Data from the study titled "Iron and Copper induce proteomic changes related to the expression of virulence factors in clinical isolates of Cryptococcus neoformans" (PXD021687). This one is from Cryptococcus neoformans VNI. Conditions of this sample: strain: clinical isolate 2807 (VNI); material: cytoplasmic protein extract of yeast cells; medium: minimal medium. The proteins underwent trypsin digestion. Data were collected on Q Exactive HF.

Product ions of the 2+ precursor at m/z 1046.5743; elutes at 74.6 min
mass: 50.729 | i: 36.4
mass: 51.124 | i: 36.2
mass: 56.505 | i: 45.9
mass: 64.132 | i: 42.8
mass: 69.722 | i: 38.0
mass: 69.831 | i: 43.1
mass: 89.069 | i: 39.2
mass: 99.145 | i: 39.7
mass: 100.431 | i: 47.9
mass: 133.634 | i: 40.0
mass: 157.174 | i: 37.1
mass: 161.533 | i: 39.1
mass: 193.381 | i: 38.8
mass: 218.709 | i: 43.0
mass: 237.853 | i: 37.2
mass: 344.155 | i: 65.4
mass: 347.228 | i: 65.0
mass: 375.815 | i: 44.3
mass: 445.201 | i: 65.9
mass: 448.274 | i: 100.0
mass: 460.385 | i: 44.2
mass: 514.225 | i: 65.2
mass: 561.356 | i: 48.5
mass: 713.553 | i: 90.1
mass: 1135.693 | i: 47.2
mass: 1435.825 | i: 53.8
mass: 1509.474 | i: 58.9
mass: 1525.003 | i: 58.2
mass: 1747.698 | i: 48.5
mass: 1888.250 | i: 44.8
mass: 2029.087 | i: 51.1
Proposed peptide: SNAATSPVGIHPSNVVITSLK (strong, 90%)
PTMs: none
Precursor mass error: +0.8 ppm
Bonds covered: 5 of 20
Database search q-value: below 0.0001
Organism: Cryptococcus neoformans
Observed mass: 2091.134 Da
Residues the ladder does not order: S1-A4, S6-V16, S19-K21
Peak annotations: {"347.228": "y_3", "448.274": "y_4", "561.356": "y_5", "344.155": "b_4", "445.201": "b_5", "514.225": "b_6-H2O"}